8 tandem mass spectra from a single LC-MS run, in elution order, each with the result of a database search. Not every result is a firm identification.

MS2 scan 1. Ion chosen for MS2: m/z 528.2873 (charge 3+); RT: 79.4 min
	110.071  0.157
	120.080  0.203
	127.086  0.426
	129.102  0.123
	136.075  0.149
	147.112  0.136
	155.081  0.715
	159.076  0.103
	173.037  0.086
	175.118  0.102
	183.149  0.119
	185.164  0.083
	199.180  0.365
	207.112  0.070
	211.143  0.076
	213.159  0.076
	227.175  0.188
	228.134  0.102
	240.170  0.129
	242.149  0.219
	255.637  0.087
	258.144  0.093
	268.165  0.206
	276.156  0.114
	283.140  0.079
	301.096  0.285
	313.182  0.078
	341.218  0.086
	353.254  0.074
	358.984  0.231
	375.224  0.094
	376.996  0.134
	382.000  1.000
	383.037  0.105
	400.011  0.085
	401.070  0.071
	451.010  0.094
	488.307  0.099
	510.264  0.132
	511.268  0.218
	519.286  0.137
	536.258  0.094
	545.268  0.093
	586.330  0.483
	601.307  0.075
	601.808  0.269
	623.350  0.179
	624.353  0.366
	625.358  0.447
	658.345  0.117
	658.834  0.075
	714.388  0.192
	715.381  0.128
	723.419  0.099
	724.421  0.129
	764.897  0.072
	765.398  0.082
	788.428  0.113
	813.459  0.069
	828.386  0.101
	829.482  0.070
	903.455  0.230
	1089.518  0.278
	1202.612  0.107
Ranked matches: {"GPILLE[Carbamidomethyl]DYHLVEK": "75%", "anything else": "25%"}
Peak assignments:
	110.071  0.157 "H immonium"
	120.080  0.203 "n/a"
	127.086  0.426 "a2"
	129.102  0.123 "y1-H2O"
	136.075  0.149 "Y immonium"
	147.112  0.136 "y1"
	155.081  0.715 "b2"
	159.076  0.103 "n/a"
	173.037  0.086 "n/a"
	175.118  0.102 "n/a"
	183.149  0.119 "n/a"
	185.164  0.083 "n/a"
	199.180  0.365 "n/a"
	207.112  0.070 "n/a"
	211.143  0.076 "n/a"
	213.159  0.076 "n/a"
	227.175  0.188 "n/a"
	228.134  0.102 "n/a"
	240.170  0.129 "a3"
	242.149  0.219 "n/a"
	255.637  0.087 "n/a"
	258.144  0.093 "y2-H2O"
	268.165  0.206 "b3"
	276.156  0.114 "y2"
	283.140  0.079 "n/a"
	301.096  0.285 "n/a"
	313.182  0.078 "y5²⁺"
	341.218  0.086 "n/a"
	353.254  0.074 "n/a"
	358.984  0.231 "n/a"
	375.224  0.094 "y3"
	376.996  0.134 "n/a"
	382.000  1.000 "n/a"
	383.037  0.105 "n/a"
	400.011  0.085 "n/a"
	401.070  0.071 "n/a"
	451.010  0.094 "n/a"
	488.307  0.099 "y4"
	510.264  0.132 "n/a"
	511.268  0.218 "n/a"
	519.286  0.137 "n/a"
	536.258  0.094 "y8-H2O²⁺"
	545.268  0.093 "y8²⁺"
	586.330  0.483 "n/a"
	601.307  0.075 "n/a"
	601.808  0.269 "y9²⁺"
	623.350  0.179 "n/a"
	624.353  0.366 "n/a"
	625.358  0.447 "y5"
	658.345  0.117 "y10²⁺"
	658.834  0.075 "n/a"
	714.388  0.192 "n/a"
	715.381  0.128 "n/a"
	723.419  0.099 "n/a"
	724.421  0.129 "n/a"
	764.897  0.072 "n/a"
	765.398  0.082 "n/a"
	788.428  0.113 "y6"
	813.459  0.069 "n/a"
	828.386  0.101 "n/a"
	829.482  0.070 "n/a"
	903.455  0.230 "y7"
	1089.518  0.278 "y8"
	1202.612  0.107 "y9"

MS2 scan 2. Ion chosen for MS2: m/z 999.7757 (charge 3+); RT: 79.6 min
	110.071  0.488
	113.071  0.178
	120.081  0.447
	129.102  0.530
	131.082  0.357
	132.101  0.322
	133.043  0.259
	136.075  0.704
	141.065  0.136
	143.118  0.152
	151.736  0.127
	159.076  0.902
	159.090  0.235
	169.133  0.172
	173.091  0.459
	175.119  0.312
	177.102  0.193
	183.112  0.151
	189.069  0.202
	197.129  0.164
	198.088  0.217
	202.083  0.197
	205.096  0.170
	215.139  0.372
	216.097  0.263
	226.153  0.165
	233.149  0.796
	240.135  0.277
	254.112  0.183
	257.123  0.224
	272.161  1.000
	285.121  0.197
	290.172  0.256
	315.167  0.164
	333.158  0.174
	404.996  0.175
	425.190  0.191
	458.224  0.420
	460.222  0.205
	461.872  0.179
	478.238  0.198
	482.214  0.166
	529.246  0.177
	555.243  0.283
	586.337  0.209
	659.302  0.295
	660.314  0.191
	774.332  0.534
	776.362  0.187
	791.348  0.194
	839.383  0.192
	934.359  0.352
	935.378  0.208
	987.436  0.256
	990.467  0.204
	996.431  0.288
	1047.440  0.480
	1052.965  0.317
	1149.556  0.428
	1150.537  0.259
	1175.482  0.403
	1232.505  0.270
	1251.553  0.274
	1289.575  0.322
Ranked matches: {"KEAENSDC[Carbamidomethyl]LQGFQVC[Carbamidomethyl]HSLGGGTGSGMGTL": "90%"}
Calculated monoisotopic mass: 2996.3063 Da
Mass error: -0.3 ppm
Peak assignments:
	110.071  0.488 "H immonium"
	113.071  0.178 "n/a"
	120.081  0.447 "F immonium"
	129.102  0.530 "n/a"
	131.082  0.357 "int(GT-CO)"
	132.101  0.322 "y1"
	133.043  0.259 "C(cam) immonium"
	136.075  0.704 "n/a"
	141.065  0.136 "int(GT-H2O)"
	143.118  0.152 "n/a"
	151.736  0.127 "n/a"
	159.076  0.902 "int(GT)"
	159.090  0.235 "n/a"
	169.133  0.172 "n/a"
	173.091  0.459 "n/a"
	175.119  0.312 "n/a"
	177.102  0.193 "int(GF-CO)"
	183.112  0.151 "n/a"
	189.069  0.202 "int(GM)"
	197.129  0.164 "n/a"
	198.088  0.217 "int(GGT-H2O)"
	202.083  0.197 "int(NS)"
	205.096  0.170 "int(GF)"
	215.139  0.372 "y2-H2O"
	216.097  0.263 "int(GGT)"
	226.153  0.165 "n/a"
	233.149  0.796 "y2"
	240.135  0.277 "b2-H2O"
	254.112  0.183 "n/a"
	257.123  0.224 "n/a"
	272.161  1.000 "y3-H2O"
	285.121  0.197 "n/a"
	290.172  0.256 "y3"
	315.167  0.164 "int(SLGG)"
	333.158  0.174 "int(QGF)"
	404.996  0.175 "n/a"
	425.190  0.191 "n/a"
	458.224  0.420 "b4"
	460.222  0.205 "y5-H2O"
	461.872  0.179 "n/a"
	478.238  0.198 "y5"
	482.214  0.166 "n/a"
	529.246  0.177 "n/a"
	555.243  0.283 "b5-NH3"
	586.337  0.209 "n/a"
	659.302  0.295 "b6"
	660.314  0.191 "n/a"
	774.332  0.534 "b7"
	776.362  0.187 "n/a"
	791.348  0.194 "n/a"
	839.383  0.192 "n/a"
	934.359  0.352 "b8"
	935.378  0.208 "n/a"
	987.436  0.256 "n/a"
	990.467  0.204 "n/a"
	996.431  0.288 "n/a"
	1047.440  0.480 "b9"
	1052.965  0.317 "n/a"
	1149.556  0.428 "n/a"
	1150.537  0.259 "n/a"
	1175.482  0.403 "b10"
	1232.505  0.270 "b11"
	1251.553  0.274 "b24-H2O²⁺"
	1289.575  0.322 "n/a"

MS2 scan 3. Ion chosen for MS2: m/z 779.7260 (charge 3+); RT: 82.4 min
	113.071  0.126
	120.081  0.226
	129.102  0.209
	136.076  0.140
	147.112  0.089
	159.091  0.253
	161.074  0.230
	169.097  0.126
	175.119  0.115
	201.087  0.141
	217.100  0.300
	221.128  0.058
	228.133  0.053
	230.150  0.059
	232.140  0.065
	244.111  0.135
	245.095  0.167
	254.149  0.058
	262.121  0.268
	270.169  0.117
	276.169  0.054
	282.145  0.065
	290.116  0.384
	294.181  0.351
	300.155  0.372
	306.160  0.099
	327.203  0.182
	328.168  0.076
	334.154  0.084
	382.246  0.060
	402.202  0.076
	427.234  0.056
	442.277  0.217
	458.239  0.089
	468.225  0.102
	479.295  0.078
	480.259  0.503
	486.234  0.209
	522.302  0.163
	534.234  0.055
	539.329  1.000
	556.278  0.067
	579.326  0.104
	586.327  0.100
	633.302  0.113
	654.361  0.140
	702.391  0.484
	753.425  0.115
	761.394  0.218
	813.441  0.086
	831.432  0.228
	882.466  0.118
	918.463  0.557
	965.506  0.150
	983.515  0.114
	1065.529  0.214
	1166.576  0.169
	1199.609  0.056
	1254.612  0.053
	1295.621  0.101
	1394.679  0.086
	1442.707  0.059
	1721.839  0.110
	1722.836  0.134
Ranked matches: {"[Carbamidomethyl]-MTPTKPMVVETFSEYPPLGR": "70%", "anything else": "30%"}
Peak assignments:
	113.071  0.126 "n/a"
	120.081  0.226 "F immonium"
	129.102  0.209 "n/a"
	136.076  0.140 "Y immonium"
	147.112  0.089 "n/a"
	159.091  0.253 "n/a"
	161.074  0.230 "a1"
	169.097  0.126 "n/a"
	175.119  0.115 "y1"
	201.087  0.141 "n/a"
	217.100  0.300 "n/a"
	221.128  0.058 "n/a"
	228.133  0.053 "n/a"
	230.150  0.059 "int(TK)"
	232.140  0.065 "y2"
	244.111  0.135 "n/a"
	245.095  0.167 "n/a"
	254.149  0.058 "n/a"
	262.121  0.268 "a2"
	270.169  0.117 "y5²⁺"
	276.169  0.054 "n/a"
	282.145  0.065 "int(TPT-H2O)"
	290.116  0.384 "b2"
	294.181  0.351 "n/a"
	300.155  0.372 "int(TPT)"
	306.160  0.099 "n/a"
	327.203  0.182 "int(PTK)"
	328.168  0.076 "int(PMV)"
	334.154  0.084 "n/a"
	382.246  0.060 "n/a"
	402.202  0.076 "n/a"
	427.234  0.056 "int(PMVV)"
	442.277  0.217 "y4"
	458.239  0.089 "int(TKPM)"
	468.225  0.102 "n/a"
	479.295  0.078 "n/a"
	480.259  0.503 "n/a"
	486.234  0.209 "n/a"
	522.302  0.163 "y5-NH3"
	534.234  0.055 "n/a"
	539.329  1.000 "y5"
	556.278  0.067 "int(PMVVE)"
	579.326  0.104 "n/a"
	586.327  0.100 "n/a"
	633.302  0.113 "n/a"
	654.361  0.140 "int(PTKPMV)"
	702.391  0.484 "y6"
	753.425  0.115 "n/a"
	761.394  0.218 "n/a"
	813.441  0.086 "n/a"
	831.432  0.228 "y7"
	882.466  0.118 "n/a"
	918.463  0.557 "y8"
	965.506  0.150 "n/a"
	983.515  0.114 "n/a"
	1065.529  0.214 "y9"
	1166.576  0.169 "y10"
	1199.609  0.056 "n/a"
	1254.612  0.053 "b11-H2O"
	1295.621  0.101 "y11"
	1394.679  0.086 "y12"
	1442.707  0.059 "n/a"
	1721.839  0.110 "y15"
	1722.836  0.134 "y15+i"

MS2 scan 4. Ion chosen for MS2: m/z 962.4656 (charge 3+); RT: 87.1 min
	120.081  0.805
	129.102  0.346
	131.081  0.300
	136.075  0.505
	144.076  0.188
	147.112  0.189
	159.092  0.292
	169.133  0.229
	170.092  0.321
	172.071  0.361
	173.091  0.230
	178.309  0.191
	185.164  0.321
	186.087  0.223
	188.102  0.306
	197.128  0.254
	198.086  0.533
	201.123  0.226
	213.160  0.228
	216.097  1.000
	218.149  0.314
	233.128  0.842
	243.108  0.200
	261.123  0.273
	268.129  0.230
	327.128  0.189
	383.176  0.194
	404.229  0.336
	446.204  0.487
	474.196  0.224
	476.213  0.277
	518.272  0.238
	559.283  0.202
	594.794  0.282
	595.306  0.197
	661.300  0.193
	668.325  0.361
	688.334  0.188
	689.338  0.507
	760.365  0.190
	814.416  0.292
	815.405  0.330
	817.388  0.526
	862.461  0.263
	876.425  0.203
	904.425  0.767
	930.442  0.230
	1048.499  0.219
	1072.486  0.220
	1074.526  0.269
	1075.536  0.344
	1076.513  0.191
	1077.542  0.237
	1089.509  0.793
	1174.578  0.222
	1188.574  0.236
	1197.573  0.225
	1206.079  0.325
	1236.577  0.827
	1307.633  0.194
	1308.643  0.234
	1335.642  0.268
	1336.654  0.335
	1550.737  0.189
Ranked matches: {"[Carbamidomethyl]-TGPYGQIFRPDNFVFGQSGAGNNWAK": "75%", "anything else": "25%"}
Peak assignments:
	120.081  0.805 "F immonium"
	129.102  0.346 "y1-H2O"
	131.081  0.300 "a1"
	136.075  0.505 "Y immonium"
	144.076  0.188 "int(GN-CO)"
	147.112  0.189 "y1"
	159.092  0.292 "W immonium"
	169.133  0.229 "n/a"
	170.092  0.321 "n/a"
	172.071  0.361 "int(GN)"
	173.091  0.230 "n/a"
	178.309  0.191 "n/a"
	185.164  0.321 "n/a"
	186.087  0.223 "int(GQ)"
	188.102  0.306 "a2"
	197.128  0.254 "n/a"
	198.086  0.533 "b2-H2O"
	201.123  0.226 "y2-NH3"
	213.160  0.228 "n/a"
	216.097  1.000 "b2"
	218.149  0.314 "y2"
	233.128  0.842 "int(PY-CO)"
	243.108  0.200 "int(AGN)"
	261.123  0.273 "int(PY)"
	268.129  0.230 "n/a"
	327.128  0.189 "int(PDN)"
	383.176  0.194 "n/a"
	404.229  0.336 "y3"
	446.204  0.487 "int(PYGQ)"
	474.196  0.224 "int(PDNF)"
	476.213  0.277 "b4"
	518.272  0.238 "y4"
	559.283  0.202 "int(PYGQI)"
	594.794  0.282 "n/a"
	595.306  0.197 "n/a"
	661.300  0.193 "n/a"
	668.325  0.361 "y13²⁺"
	688.334  0.188 "n/a"
	689.338  0.507 "y6"
	760.365  0.190 "y7"
	814.416  0.292 "n/a"
	815.405  0.330 "n/a"
	817.388  0.526 "y8"
	862.461  0.263 "n/a"
	876.425  0.203 "n/a"
	904.425  0.767 "y9"
	930.442  0.230 "n/a"
	1048.499  0.219 "n/a"
	1072.486  0.220 "y11-NH3"
	1074.526  0.269 "n/a"
	1075.536  0.344 "n/a"
	1076.513  0.191 "n/a"
	1077.542  0.237 "b9"
	1089.509  0.793 "y11"
	1174.578  0.222 "n/a"
	1188.574  0.236 "n/a"
	1197.573  0.225 "n/a"
	1206.079  0.325 "n/a"
	1236.577  0.827 "y12"
	1307.633  0.194 "n/a"
	1308.643  0.234 "n/a"
	1335.642  0.268 "y13"
	1336.654  0.335 "y13+i"
	1550.737  0.189 "b13"

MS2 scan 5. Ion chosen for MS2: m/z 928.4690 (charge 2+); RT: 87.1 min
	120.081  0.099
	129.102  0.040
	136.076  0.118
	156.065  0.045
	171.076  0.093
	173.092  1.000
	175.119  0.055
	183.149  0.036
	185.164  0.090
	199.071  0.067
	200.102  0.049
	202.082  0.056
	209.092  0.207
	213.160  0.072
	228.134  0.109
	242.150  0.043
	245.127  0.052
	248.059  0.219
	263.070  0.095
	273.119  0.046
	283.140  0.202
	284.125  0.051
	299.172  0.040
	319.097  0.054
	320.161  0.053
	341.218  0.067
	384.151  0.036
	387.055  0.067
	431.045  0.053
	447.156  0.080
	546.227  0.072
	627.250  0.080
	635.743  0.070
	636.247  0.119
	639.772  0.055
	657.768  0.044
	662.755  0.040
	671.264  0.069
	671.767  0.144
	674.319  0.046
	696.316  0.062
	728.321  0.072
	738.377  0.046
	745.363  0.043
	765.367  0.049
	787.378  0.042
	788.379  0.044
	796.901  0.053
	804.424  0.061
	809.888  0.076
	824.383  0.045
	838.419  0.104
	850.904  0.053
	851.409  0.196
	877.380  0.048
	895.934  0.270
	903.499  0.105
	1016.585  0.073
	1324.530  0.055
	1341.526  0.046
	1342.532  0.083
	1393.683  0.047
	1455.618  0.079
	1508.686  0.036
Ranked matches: {"KDLYGNIVLSGGSTMFPG": "85%", "anything else": "15%"}
Calculated monoisotopic mass: 1854.9186 Da
Mass error: +2.6 ppm
Protein match: Actin-7 (ACT7, P53492)
Location: 293-310
Peak assignments:
	120.081  0.099 "F immonium"
	129.102  0.040 "n/a"
	136.076  0.118 "Y immonium"
	156.065  0.045 "n/a"
	171.076  0.093 "n/a"
	173.092  1.000 "y2"
	175.119  0.055 "n/a"
	183.149  0.036 "n/a"
	185.164  0.090 "n/a"
	199.071  0.067 "n/a"
	200.102  0.049 "n/a"
	202.082  0.056 "int(SGG)"
	209.092  0.207 "n/a"
	213.160  0.072 "n/a"
	228.134  0.109 "n/a"
	242.150  0.043 "n/a"
	245.127  0.052 "n/a"
	248.059  0.219 "n/a"
	263.070  0.095 "n/a"
	273.119  0.046 "n/a"
	283.140  0.202 "n/a"
	284.125  0.051 "n/a"
	299.172  0.040 "n/a"
	319.097  0.054 "n/a"
	320.161  0.053 "y3"
	341.218  0.067 "n/a"
	384.151  0.036 "n/a"
	387.055  0.067 "n/a"
	431.045  0.053 "n/a"
	447.156  0.080 "n/a"
	546.227  0.072 "n/a"
	627.250  0.080 "n/a"
	635.743  0.070 "n/a"
	636.247  0.119 "n/a"
	639.772  0.055 "n/a"
	657.768  0.044 "n/a"
	662.755  0.040 "n/a"
	671.264  0.069 "n/a"
	671.767  0.144 "n/a"
	674.319  0.046 "b6-NH3"
	696.316  0.062 "n/a"
	728.321  0.072 "n/a"
	738.377  0.046 "n/a"
	745.363  0.043 "n/a"
	765.367  0.049 "n/a"
	787.378  0.042 "n/a"
	788.379  0.044 "n/a"
	796.901  0.053 "n/a"
	804.424  0.061 "b7"
	809.888  0.076 "n/a"
	824.383  0.045 "n/a"
	838.419  0.104 "n/a"
	850.904  0.053 "n/a"
	851.409  0.196 "n/a"
	877.380  0.048 "n/a"
	895.934  0.270 "n/a"
	903.499  0.105 "b8"
	1016.585  0.073 "b9"
	1324.530  0.055 "n/a"
	1341.526  0.046 "n/a"
	1342.532  0.083 "n/a"
	1393.683  0.047 "n/a"
	1455.618  0.079 "n/a"
	1508.686  0.036 "n/a"

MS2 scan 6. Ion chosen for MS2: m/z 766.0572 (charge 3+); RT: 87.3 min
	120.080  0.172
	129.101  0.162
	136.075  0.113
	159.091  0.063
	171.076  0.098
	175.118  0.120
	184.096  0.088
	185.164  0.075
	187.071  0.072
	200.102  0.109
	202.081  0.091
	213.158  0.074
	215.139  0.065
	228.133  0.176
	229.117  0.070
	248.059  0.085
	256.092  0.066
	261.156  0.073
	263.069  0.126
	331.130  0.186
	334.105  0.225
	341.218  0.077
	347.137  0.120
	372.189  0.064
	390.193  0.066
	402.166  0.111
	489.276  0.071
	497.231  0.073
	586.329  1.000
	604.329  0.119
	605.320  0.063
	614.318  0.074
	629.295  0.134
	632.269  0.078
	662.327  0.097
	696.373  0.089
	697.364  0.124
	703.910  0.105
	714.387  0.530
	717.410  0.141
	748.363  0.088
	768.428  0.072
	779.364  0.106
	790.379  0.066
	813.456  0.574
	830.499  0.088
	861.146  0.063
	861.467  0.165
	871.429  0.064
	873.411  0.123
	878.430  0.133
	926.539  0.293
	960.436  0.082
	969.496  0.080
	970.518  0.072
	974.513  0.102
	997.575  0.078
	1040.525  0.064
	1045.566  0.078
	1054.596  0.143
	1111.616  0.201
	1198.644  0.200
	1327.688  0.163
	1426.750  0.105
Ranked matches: {"KMANETGLDFTEQIITLENK at M+1": "90%"}
Calculated monoisotopic mass: 2294.1464 Da
Peak assignments:
	120.080  0.172 "F immonium"
	129.101  0.162 "y1-H2O"
	136.075  0.113 "n/a"
	159.091  0.063 "n/a"
	171.076  0.098 "n/a"
	175.118  0.120 "n/a"
	184.096  0.088 "n/a"
	185.164  0.075 "n/a"
	187.071  0.072 "n/a"
	200.102  0.109 "n/a"
	202.081  0.091 "n/a"
	213.158  0.074 "n/a"
	215.139  0.065 "n/a"
	228.133  0.176 "n/a"
	229.117  0.070 "n/a"
	248.059  0.085 "n/a"
	256.092  0.066 "n/a"
	261.156  0.073 "y2"
	263.069  0.126 "n/a"
	331.130  0.186 "n/a"
	334.105  0.225 "n/a"
	341.218  0.077 "n/a"
	347.137  0.120 "n/a"
	372.189  0.064 "y3-H2O"
	390.193  0.066 "y3"
	402.166  0.111 "n/a"
	489.276  0.071 "n/a"
	497.231  0.073 "n/a"
	586.329  1.000 "y5-H2O"
	604.329  0.119 "y5"
	605.320  0.063 "n/a"
	614.318  0.074 "n/a"
	629.295  0.134 "n/a"
	632.269  0.078 "n/a"
	662.327  0.097 "n/a"
	696.373  0.089 "n/a"
	697.364  0.124 "n/a"
	703.910  0.105 "n/a"
	714.387  0.530 "n/a"
	717.410  0.141 "y6"
	748.363  0.088 "n/a"
	768.428  0.072 "n/a"
	779.364  0.106 "n/a"
	790.379  0.066 "n/a"
	813.456  0.574 "y7-NH3"
	830.499  0.088 "y7"
	861.146  0.063 "n/a"
	861.467  0.165 "y15²⁺"
	871.429  0.064 "n/a"
	873.411  0.123 "n/a"
	878.430  0.133 "n/a"
	926.539  0.293 "n/a"
	960.436  0.082 "b9"
	969.496  0.080 "n/a"
	970.518  0.072 "n/a"
	974.513  0.102 "n/a"
	997.575  0.078 "n/a"
	1040.525  0.064 "n/a"
	1045.566  0.078 "n/a"
	1054.596  0.143 "n/a"
	1111.616  0.201 "n/a"
	1198.644  0.200 "n/a"
	1327.688  0.163 "n/a"
	1426.750  0.105 "n/a"

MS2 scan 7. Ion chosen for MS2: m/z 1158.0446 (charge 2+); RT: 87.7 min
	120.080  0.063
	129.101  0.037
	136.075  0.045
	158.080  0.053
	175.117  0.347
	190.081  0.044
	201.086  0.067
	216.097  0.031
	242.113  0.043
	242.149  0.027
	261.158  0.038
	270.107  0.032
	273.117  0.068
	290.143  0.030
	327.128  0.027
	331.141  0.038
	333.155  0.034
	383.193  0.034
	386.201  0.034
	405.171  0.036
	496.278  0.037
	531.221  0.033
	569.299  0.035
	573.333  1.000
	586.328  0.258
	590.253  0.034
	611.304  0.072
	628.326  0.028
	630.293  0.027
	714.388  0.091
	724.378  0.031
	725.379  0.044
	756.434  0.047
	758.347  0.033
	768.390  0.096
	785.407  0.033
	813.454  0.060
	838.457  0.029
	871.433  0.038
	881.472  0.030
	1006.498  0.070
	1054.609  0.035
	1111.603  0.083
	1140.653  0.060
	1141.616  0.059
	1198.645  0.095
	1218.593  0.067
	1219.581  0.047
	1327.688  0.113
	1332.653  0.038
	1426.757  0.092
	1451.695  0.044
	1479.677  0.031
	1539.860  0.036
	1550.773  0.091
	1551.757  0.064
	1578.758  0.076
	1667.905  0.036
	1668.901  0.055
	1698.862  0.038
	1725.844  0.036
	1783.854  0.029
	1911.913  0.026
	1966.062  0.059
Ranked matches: {"SGPYGQIFRPDNFVFGQSGAGN": "90%"}
Calculated monoisotopic mass: 2314.0767 Da
Mass error: -0.9 ppm
Peak assignments:
	120.080  0.063 "F immonium"
	129.101  0.037 "n/a"
	136.075  0.045 "Y immonium"
	158.080  0.053 "n/a"
	175.117  0.347 "n/a"
	190.081  0.044 "y2"
	201.086  0.067 "n/a"
	216.097  0.031 "n/a"
	242.113  0.043 "b3"
	242.149  0.027 "n/a"
	261.158  0.038 "n/a"
	270.107  0.032 "n/a"
	273.117  0.068 "n/a"
	290.143  0.030 "n/a"
	327.128  0.027 "n/a"
	331.141  0.038 "n/a"
	333.155  0.034 "n/a"
	383.193  0.034 "n/a"
	386.201  0.034 "n/a"
	405.171  0.036 "b4"
	496.278  0.037 "n/a"
	531.221  0.033 "n/a"
	569.299  0.035 "n/a"
	573.333  1.000 "n/a"
	586.328  0.258 "n/a"
	590.253  0.034 "b6"
	611.304  0.072 "n/a"
	628.326  0.028 "n/a"
	630.293  0.027 "n/a"
	714.388  0.091 "n/a"
	724.378  0.031 "n/a"
	725.379  0.044 "n/a"
	756.434  0.047 "n/a"
	758.347  0.033 "n/a"
	768.390  0.096 "n/a"
	785.407  0.033 "n/a"
	813.454  0.060 "n/a"
	838.457  0.029 "n/a"
	871.433  0.038 "n/a"
	881.472  0.030 "n/a"
	1006.498  0.070 "b9"
	1054.609  0.035 "n/a"
	1111.603  0.083 "n/a"
	1140.653  0.060 "n/a"
	1141.616  0.059 "n/a"
	1198.645  0.095 "n/a"
	1218.593  0.067 "b11"
	1219.581  0.047 "n/a"
	1327.688  0.113 "n/a"
	1332.653  0.038 "b12"
	1426.757  0.092 "n/a"
	1451.695  0.044 "a13"
	1479.677  0.031 "b13"
	1539.860  0.036 "n/a"
	1550.773  0.091 "a14"
	1551.757  0.064 "n/a"
	1578.758  0.076 "b14"
	1667.905  0.036 "n/a"
	1668.901  0.055 "n/a"
	1698.862  0.038 "n/a"
	1725.844  0.036 "b15"
	1783.854  0.029 "n/a"
	1911.913  0.026 "n/a"
	1966.062  0.059 "n/a"

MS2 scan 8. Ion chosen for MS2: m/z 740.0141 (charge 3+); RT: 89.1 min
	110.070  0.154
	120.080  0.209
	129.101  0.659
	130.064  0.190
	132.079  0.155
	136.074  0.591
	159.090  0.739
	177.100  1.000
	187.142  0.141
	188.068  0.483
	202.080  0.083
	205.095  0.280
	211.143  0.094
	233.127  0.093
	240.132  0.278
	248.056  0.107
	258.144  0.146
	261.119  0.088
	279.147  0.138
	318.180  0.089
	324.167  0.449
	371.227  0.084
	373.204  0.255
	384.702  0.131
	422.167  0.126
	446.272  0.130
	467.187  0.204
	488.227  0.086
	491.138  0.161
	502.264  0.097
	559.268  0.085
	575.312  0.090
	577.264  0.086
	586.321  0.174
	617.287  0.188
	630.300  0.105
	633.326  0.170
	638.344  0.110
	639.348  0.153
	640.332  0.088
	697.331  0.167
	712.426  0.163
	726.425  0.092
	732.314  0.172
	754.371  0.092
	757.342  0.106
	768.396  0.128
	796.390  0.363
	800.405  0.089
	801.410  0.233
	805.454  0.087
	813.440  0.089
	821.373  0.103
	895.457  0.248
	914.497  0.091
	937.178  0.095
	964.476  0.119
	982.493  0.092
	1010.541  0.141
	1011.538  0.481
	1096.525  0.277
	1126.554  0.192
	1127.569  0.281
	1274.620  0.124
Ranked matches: {"YPIEHGVVSNWDDMEKIW": "99%"}
Calculated monoisotopic mass: 2217.0201 Da
Mass error: +0.2 ppm
Peak assignments:
	110.070  0.154 "H immonium"
	120.080  0.209 "n/a"
	129.101  0.659 "n/a"
	130.064  0.190 "n/a"
	132.079  0.155 "n/a"
	136.074  0.591 "Y immonium"
	159.090  0.739 "W immonium"
	177.100  1.000 "n/a"
	187.142  0.141 "n/a"
	188.068  0.483 "n/a"
	202.080  0.083 "n/a"
	205.095  0.280 "y1"
	211.143  0.094 "n/a"
	233.127  0.093 "a2"
	240.132  0.278 "n/a"
	248.056  0.107 "n/a"
	258.144  0.146 "n/a"
	261.119  0.088 "b2"
	279.147  0.138 "n/a"
	318.180  0.089 "y2"
	324.167  0.449 "n/a"
	371.227  0.084 "int(EKI)"
	373.204  0.255 "n/a"
	384.702  0.131 "n/a"
	422.167  0.126 "n/a"
	446.272  0.130 "y3"
	467.187  0.204 "n/a"
	488.227  0.086 "n/a"
	491.138  0.161 "int(DDME)"
	502.264  0.097 "int(MEKI)"
	559.268  0.085 "n/a"
	575.312  0.090 "y4"
	577.264  0.086 "n/a"
	586.321  0.174 "n/a"
	617.287  0.188 "n/a"
	630.300  0.105 "n/a"
	633.326  0.170 "int(PIEHGV)"
	638.344  0.110 "n/a"
	639.348  0.153 "n/a"
	640.332  0.088 "n/a"
	697.331  0.167 "b6"
	712.426  0.163 "n/a"
	726.425  0.092 "n/a"
	732.314  0.172 "n/a"
	754.371  0.092 "n/a"
	757.342  0.106 "n/a"
	768.396  0.128 "a7"
	796.390  0.363 "b7"
	800.405  0.089 "n/a"
	801.410  0.233 "n/a"
	805.454  0.087 "n/a"
	813.440  0.089 "n/a"
	821.373  0.103 "y6"
	895.457  0.248 "b8"
	914.497  0.091 "n/a"
	937.178  0.095 "n/a"
	964.476  0.119 "b9-H2O"
	982.493  0.092 "b9"
	1010.541  0.141 "n/a"
	1011.538  0.481 "n/a"
	1096.525  0.277 "b10"
	1126.554  0.192 "n/a"
	1127.569  0.281 "n/a"
	1274.620  0.124 "n/a"

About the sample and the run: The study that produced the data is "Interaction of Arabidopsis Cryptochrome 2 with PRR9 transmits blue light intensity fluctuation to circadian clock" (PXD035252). Species of origin: Arabidopsis thaliana. Sample details: genotype: PRR9:PRR9-GFP transgenic; material: seedlings; treatment: blue light 40 µmol m-2 s-1; time: 5 h blue light from ZT0 (ZT5); medium: MS medium with 3% sucrose; extract: GFP-Trap immunoprecipitation of PRR9-GFP, on-bead trypsin digest. The digesting enzyme was trypsin. How were the spectra acquired? On Orbitrap Fusion Lumos, using HCD.